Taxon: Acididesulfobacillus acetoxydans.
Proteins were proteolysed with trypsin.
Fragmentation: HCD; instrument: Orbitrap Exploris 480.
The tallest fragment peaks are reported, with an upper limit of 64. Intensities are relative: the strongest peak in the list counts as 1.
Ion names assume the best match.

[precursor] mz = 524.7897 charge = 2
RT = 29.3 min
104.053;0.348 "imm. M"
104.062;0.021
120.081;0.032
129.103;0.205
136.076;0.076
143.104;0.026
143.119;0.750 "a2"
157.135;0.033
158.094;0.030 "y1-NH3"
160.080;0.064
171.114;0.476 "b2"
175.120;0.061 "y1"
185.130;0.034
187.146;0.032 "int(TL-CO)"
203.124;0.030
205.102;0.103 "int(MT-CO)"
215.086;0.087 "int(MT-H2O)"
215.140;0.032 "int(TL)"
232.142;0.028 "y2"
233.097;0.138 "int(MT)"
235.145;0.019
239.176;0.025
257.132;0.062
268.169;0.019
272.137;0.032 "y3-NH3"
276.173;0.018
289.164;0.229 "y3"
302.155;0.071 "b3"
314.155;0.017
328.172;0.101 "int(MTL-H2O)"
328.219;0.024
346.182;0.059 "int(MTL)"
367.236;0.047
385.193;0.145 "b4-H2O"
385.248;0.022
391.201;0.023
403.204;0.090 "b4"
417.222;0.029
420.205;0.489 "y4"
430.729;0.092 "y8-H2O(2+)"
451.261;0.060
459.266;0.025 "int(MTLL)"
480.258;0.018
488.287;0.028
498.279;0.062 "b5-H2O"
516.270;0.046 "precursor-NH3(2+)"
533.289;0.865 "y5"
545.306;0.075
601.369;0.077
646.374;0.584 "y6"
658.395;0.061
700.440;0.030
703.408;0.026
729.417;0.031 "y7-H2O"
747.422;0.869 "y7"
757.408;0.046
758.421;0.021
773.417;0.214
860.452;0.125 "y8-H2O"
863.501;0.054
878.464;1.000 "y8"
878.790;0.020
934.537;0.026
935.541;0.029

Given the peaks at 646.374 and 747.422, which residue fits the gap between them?
Peak-to-peak difference 101.048; matches threonine (T), residue mass 101.048.

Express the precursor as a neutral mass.
Take the m/z, subtract 1.00728, multiply what remains by 2, and you get 1047.565 Da.

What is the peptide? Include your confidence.
* AVMTLLMGGR - secure
Probable co-eluting peptide: LAYVLEAIR [z=2] - 185.130 b2, 488.287 y4, 601.369 y5, 700.440 y6, 863.501 y7, 934.537 y8